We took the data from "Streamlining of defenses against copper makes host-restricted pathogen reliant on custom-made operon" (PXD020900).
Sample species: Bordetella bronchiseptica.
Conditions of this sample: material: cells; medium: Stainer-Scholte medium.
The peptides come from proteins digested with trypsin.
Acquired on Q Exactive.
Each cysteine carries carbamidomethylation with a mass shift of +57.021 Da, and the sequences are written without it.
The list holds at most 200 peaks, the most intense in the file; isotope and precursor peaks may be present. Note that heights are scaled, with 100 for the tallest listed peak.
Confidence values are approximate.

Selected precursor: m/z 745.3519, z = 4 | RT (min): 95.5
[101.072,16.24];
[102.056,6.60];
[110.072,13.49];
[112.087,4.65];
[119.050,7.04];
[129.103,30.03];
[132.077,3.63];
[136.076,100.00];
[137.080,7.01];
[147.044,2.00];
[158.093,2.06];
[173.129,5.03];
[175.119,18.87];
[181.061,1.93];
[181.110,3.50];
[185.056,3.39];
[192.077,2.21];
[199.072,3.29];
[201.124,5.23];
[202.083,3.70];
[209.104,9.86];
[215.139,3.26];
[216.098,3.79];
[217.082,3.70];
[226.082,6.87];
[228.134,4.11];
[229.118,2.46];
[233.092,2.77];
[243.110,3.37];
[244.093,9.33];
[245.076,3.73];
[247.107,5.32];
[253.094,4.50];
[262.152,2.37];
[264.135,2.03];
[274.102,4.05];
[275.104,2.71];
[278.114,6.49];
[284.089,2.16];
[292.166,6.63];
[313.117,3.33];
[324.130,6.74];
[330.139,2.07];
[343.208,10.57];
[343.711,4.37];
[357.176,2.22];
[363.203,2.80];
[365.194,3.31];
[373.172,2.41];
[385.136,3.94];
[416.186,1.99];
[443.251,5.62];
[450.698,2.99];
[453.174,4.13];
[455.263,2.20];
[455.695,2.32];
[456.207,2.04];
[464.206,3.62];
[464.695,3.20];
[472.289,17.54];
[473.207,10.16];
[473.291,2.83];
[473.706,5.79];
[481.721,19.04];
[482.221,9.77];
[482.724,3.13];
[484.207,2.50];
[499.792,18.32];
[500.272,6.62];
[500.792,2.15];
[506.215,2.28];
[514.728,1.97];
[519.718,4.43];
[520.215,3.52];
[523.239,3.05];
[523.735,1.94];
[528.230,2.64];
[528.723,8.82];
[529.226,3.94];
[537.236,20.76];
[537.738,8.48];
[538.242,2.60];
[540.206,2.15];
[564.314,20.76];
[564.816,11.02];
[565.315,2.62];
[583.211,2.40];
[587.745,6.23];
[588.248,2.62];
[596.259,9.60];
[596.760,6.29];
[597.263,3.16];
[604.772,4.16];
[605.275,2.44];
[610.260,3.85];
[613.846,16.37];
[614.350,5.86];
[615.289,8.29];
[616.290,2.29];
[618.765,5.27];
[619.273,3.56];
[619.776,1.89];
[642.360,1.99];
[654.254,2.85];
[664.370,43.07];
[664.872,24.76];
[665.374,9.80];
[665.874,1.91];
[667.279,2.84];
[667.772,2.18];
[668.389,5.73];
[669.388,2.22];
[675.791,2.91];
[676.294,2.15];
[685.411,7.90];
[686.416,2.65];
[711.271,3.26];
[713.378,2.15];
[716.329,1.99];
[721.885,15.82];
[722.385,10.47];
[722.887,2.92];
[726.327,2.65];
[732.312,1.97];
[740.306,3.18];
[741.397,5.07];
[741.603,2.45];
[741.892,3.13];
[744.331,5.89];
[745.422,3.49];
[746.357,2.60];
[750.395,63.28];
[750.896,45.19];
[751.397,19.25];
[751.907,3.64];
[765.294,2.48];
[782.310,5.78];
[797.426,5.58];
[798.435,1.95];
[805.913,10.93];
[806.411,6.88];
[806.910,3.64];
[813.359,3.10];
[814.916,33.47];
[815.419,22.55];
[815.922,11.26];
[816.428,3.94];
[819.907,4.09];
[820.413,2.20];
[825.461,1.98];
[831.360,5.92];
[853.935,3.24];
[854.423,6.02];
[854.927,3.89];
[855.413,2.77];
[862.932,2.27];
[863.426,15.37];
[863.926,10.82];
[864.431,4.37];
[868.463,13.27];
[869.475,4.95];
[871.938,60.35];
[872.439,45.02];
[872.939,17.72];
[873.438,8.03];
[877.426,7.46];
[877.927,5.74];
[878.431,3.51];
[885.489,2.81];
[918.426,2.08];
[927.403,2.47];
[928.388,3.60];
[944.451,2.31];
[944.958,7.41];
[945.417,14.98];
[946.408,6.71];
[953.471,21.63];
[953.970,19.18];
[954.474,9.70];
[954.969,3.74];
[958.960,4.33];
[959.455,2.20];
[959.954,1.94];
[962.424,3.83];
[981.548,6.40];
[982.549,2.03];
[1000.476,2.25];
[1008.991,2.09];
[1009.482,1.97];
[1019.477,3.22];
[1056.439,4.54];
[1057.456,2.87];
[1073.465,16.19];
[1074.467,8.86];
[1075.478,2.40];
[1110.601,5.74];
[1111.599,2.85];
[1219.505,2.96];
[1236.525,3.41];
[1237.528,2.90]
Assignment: YKAHDESNQYNEGDTVEIAEGRPISR
Probability: 0.98
Elemental formula: C125H192N38O47; Precursor error: -0.6 ppm; Matched intensity: 78%; Backbone bonds with an ion: 19 of 25; Protein match: Small ribosomal subunit protein uS17 (rpsQ, Q7WRB6); Protein's organism: Bordetella bronchiseptica; Neutral mass: 2977.378 Da; Order taken from the database: Y1-K2, H4-D5, E6-S7, A19-E20, G21-R22, P23-I24
Ion assignments:
101.072: immonium Q
102.056: immonium E
110.072: immonium H
112.087: immonium R-NH3
136.076: immonium Y
137.080: immonium Y isotope
158.093: y1-NH3
173.129: int(TV-CO)
175.119: y1
181.110: int(AH-CO)
199.072: int(ES-H2O)
201.124: int(TV)
202.083: int(SN)
209.104: int(AH)
216.098: int(NE-CO)
217.082: int(ES)
226.082: int(NE-H2O)
228.134: y4-NH3++
229.118: int(VE)
243.110: int(NQ)
244.093: int(NE)
245.076: int(DE)
253.094: int(HD)
262.152: y2
274.102: int(GDT)
278.114: int(YN)
292.166: b2
324.130: int(AHD)
330.139: int(SNQ)
343.208: y6++
343.711: y6++ isotope
363.203: b3
373.172: int(GDTV)
416.186: b7++
443.251: y8++
453.174: int(AHDE)
455.263: y4-NH3
464.206: b8-H2O++
464.695: b8-NH3++
472.289: y4
473.207: b8++
473.291: y4 isotope
473.706: b8++ isotope
499.792: y9++
520.215: int(NQYN)
528.230: b9-H2O++
528.723: b9-NH3++
529.226: b9-NH3++ isotope
537.236: b9++
537.738: b9++ isotope
538.242: b9++ 2nd isotope
564.314: y10++
564.816: y10++ isotope
565.315: y10++ 2nd isotope
610.260: b10-NH3++
613.846: y11++
614.350: y11++ isotope
615.289: b5
616.290: b5 isotope
618.765: b10++
664.370: y12++
664.872: y12++ isotope
665.374: y12++ 2nd isotope
665.874: y12++ 3rd isotope
667.279: b11-NH3++
668.389: y6-NH3
669.388: y6-NH3 isotope
675.791: b11++
676.294: b11++ isotope
685.411: y6
686.416: y6 isotope
721.885: y13++
722.385: y13++ isotope
722.887: y13++ 2nd isotope
726.327: b6-H2O
740.306: b12++
741.397: y14-H2O++
741.892: y14-H2O++ isotope
750.395: y14++
750.896: y14++ isotope
751.397: y14++ 2nd isotope
797.426: y7-NH3
798.435: y7-NH3 isotope
805.913: y15-H2O++
806.411: y15-H2O++ isotope
806.910: y15-H2O++ 2nd isotope
813.359: b7-H2O
814.916: y15++
815.419: y15++ isotope
815.922: y15++ 2nd isotope
816.428: y15++ 3rd isotope
831.360: b7
862.932: y16-H2O++
863.426: y16-NH3++
863.926: y16-NH3++ isotope
864.431: y16-NH3++ 2nd isotope
868.463: y8-NH3
871.938: y16++
872.439: y16++ isotope
872.939: y16++ 2nd isotope
873.438: y16++ 3rd isotope
885.489: y8
927.403: b8-H2O
928.388: b8-NH3
944.958: y17-NH3++
953.471: y17++
953.970: y17++ isotope
954.474: y17++ 2nd isotope
954.969: y17++ 3rd isotope
981.548: y9-NH3
982.549: y9-NH3 isotope
1008.991: y18-NH3++
1056.439: b9-NH3
1073.465: b9
1074.467: b9 isotope
1075.478: b9 2nd isotope
1110.601: y10-NH3
1111.599: y10-NH3 isotope
1219.505: b10-NH3
1236.525: b10
1237.528: b10 isotope